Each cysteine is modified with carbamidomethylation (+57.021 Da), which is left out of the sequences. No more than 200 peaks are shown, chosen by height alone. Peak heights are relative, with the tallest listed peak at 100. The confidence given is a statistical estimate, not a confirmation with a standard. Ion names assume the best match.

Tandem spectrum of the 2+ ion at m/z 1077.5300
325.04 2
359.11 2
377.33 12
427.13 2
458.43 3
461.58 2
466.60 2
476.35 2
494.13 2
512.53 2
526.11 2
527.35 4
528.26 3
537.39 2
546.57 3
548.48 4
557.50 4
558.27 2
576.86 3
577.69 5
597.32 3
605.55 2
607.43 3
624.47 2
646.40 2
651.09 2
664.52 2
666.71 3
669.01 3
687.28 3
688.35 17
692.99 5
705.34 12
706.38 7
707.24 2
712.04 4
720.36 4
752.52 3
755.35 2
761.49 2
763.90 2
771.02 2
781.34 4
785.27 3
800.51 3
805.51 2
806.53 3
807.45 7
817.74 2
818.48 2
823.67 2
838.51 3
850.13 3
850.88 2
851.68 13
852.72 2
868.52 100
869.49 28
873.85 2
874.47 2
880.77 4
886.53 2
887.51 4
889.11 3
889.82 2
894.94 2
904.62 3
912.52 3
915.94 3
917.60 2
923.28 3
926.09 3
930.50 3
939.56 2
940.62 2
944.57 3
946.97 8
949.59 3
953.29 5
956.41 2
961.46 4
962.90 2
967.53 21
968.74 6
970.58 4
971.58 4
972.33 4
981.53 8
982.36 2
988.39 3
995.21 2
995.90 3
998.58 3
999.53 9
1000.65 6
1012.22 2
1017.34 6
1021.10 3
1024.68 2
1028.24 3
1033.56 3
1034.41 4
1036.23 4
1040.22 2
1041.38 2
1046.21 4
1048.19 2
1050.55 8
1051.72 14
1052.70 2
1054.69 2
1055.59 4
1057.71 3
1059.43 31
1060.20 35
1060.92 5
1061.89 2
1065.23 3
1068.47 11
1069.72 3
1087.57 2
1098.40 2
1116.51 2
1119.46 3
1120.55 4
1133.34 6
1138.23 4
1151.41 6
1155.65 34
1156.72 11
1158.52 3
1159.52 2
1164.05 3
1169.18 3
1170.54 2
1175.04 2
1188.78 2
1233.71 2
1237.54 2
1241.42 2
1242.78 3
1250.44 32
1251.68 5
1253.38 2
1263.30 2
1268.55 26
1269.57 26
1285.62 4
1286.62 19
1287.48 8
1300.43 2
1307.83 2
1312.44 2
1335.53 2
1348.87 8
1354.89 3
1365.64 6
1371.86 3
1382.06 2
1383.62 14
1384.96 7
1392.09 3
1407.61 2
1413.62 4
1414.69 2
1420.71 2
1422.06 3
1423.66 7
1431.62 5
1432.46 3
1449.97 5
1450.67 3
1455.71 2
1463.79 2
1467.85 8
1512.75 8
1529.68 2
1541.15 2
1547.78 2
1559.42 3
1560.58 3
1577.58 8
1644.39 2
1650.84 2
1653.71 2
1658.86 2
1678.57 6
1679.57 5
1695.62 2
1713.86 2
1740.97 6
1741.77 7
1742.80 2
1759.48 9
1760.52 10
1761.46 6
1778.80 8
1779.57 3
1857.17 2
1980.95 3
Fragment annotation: 377.33 -> y3 +SDR, 476.35 -> y4 +V, 705.34 -> y6 +QT, 868.52 -> y7 +Y, 967.53 -> y8 +V, 1155.65 -> y10 +ST, 1383.62 -> y12 +DL, 1512.75 -> y13 +E, 1740.97 -> y15 +DL, 886.53 -> b8, 999.53 -> b9 +L, 1286.62 -> b12 +STV, 1577.58 -> b14 +YQ, 688.35 -> y6-17, 1050.55 -> y9-18, 1365.64 -> y12-18, 981.53 -> b9-18, 1170.54 -> b11-17, 1431.62 -> b13-18, 1268.55 -> y11 or b12-18, 982.36 -> b9-18 M+1, 1000.65 -> b9 M+1, 1156.72 -> y10 M+1, 1287.48 -> b12 M+1, 1432.46 -> b13-18 M+1
First choice: TLAQDLEDLSTVYQTVSDR
Est. probability: 0.99
Error: -1.6 ppm
Backbone bonds with an ion: 11 of 18
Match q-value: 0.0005
Protein match: Putative uncharacterized protein YDL057W (YDL057W, Q07379)
Protein positions: 121-139
Species: Saccharomyces cerevisiae

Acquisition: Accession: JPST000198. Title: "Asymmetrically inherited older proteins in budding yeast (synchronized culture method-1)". Sample from Saccharomyces cerevisiae. Experimental condition: material: daughter cells; treatment: alpha-factor synchronization; time: one cell cycle after G1 release; fraction: fraction 1. The digestion used trypsin. Measurements were performed with LTQ Orbitrap as the instrument. Fragment tolerance: 0.5 m/z.